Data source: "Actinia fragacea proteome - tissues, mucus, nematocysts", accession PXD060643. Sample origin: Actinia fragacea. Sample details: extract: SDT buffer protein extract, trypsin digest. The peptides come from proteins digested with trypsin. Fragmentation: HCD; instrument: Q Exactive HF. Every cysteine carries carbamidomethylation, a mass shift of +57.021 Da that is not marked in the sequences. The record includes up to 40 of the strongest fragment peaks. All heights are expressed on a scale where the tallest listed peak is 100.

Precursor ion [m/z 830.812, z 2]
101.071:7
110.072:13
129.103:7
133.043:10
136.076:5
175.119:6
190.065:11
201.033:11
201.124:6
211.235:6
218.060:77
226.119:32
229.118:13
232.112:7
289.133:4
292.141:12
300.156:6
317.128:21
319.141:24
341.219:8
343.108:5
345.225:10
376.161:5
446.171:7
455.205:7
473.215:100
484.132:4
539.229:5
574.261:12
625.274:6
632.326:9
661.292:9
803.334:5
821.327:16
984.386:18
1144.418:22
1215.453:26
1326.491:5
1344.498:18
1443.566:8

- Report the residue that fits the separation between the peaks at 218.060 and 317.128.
  The residue matching the gap of 99.068 is valine (V), residue mass 99.068.

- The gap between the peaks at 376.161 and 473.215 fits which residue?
  Measured gap 97.054 versus residue mass 97.053: a match to proline (P).

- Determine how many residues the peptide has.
  The peptide is 14 residues long.

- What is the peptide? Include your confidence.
  - GCVEACYCSTPGHY [99%]

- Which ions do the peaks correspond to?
  110.072 imm(H); 133.043 imm(C(cam)); 136.076 imm(Y); 190.065 a2; 201.124 int VE-CO; 218.060 b2; 229.118 int VE; 289.133 a3; 292.141 int PGH; 300.156 int VEA; 317.128 b3; 319.141 y2; 376.161 y3; 446.171 b4; 455.205 y4-H2O; 473.215 y4; 484.132 int CYC; 574.261 y5; 661.292 y6; 821.327 y7; 984.386 y8; 1144.418 y9; 1215.453 y10; 1326.491 y11-H2O; 1344.498 y11; 1443.566 y12